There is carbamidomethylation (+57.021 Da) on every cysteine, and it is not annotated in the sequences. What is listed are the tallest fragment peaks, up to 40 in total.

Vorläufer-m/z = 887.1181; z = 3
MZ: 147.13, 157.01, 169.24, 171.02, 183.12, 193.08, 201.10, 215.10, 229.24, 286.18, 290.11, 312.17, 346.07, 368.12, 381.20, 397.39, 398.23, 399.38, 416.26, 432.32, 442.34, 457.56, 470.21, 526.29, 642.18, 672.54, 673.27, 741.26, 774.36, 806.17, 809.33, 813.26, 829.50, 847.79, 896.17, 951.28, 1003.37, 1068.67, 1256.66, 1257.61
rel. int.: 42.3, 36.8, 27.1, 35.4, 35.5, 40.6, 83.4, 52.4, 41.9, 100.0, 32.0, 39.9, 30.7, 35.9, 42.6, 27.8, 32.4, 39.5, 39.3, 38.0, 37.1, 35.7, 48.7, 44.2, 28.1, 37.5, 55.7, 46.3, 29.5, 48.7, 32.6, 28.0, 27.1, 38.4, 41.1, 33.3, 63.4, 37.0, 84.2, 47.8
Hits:
1. DLGLAMAAVSSTGASAPLGSHAAEIYAK - very likely, 90%
Calculated monoisotopic mass: 2658.3323 Da; Precursor error: +0.1 ppm; Matched intensity: 35%; Organism: Mycolicibacterium smegmatis; Residues the ladder does not order: D1-L2, M6-A7, A8-A16, P17-I25, Y26-A27
Interpreted peaks: {"147.13": "y1", "201.10": "a2", "229.24": "b2", "286.18": "b3", "381.20": "y3", "399.38": "b4", "470.21": "b5", "672.54": "b7", "813.26": "y17-H2O 2+", "1256.66": "y12", "1257.61": "y12 isotope"}

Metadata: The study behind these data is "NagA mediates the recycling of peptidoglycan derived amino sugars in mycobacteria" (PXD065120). Sampled organism(s): Mycolicibacterium smegmatis. Conditions of this sample: material: whole cells; medium: Middlebrook 7H9; time: mid-exponential phase (OD600 0.8); genotype: wild type. Protease: trypsin. Instrument used: Orbitrap Fusion. Fragment masses are of low resolution, good to about 0.5 m/z.